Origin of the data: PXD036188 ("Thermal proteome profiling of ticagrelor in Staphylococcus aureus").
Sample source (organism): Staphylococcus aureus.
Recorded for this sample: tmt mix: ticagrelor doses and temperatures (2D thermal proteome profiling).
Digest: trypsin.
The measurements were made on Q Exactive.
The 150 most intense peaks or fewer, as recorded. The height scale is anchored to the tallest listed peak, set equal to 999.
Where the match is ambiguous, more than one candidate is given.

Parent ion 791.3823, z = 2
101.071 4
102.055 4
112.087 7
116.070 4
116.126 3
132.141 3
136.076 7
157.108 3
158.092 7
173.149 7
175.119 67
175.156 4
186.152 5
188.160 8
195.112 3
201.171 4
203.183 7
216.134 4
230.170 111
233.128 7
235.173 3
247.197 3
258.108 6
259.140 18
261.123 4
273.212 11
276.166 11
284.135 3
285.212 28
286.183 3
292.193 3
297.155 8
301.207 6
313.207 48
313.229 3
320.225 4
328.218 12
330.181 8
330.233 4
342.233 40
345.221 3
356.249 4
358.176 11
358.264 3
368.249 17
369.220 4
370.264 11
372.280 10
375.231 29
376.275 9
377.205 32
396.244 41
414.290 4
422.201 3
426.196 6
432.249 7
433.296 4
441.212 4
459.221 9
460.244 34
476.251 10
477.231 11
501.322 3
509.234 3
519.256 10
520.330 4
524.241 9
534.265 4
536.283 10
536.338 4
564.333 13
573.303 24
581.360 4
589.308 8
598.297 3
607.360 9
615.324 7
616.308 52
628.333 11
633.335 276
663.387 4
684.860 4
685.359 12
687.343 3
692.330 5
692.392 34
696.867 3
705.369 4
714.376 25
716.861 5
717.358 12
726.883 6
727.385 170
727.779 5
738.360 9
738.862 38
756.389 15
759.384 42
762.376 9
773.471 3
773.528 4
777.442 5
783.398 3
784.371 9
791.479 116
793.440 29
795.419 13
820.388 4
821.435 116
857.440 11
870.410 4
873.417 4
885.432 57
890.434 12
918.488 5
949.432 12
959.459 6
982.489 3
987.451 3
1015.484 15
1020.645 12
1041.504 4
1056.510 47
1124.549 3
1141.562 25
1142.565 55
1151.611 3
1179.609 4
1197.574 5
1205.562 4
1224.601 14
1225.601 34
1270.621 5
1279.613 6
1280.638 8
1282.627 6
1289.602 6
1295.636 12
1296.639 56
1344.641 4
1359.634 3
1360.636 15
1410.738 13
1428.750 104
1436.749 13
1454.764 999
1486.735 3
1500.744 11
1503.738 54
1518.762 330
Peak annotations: y(1) = 175.119, y(2) = 276.166, y(4) = 536.283, y(5) = 633.335, y(6) = 762.376, y(7) = 890.434, y(10) = 1205.562, b(1) = 377.205, b(2) = 524.241, b(4) = 692.330, b(5) = 820.388, b(6) = 949.432, y(1)-H2O = 157.108, y(1)-NH3 = 158.092, y(2)-NH3 = 259.140, y(3)-NH3 = 422.201, y(4)-NH3 = 519.256, y(5)-H2O = 615.324, y(5)-NH3 = 616.308, y(7)-NH3 = 873.417, y(9)-NH3 = 1041.504, y(10)-CH4SO = 1141.562, b(2)-CH4SO = 460.244, b(4)-CH4SO = 628.333, b(5)-CH4SO = 756.389, b(6)-CH4SO = 885.432, b(7)-CH4SO = 982.489, p-CH4SO^2+ = 759.384, imm. Q = 101.071, imm. E = 102.055, imm. R-NH3 = 112.087, imm. Y = 136.076, whole tag = 230.170
First choice: (+229.16)-M(+15.99)M(+15.99)PAQEPPYTR (confidence 90%)
PTMs: a TMT 6/10/11-plex tag on the N-terminus, oxidation on M1 and oxidation on M2
Precursor error: -1.9 ppm
Backbone bonds with an ion: 8 of 10
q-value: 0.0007
Order not fixed by the main ion series: P3-A4, P8-Y9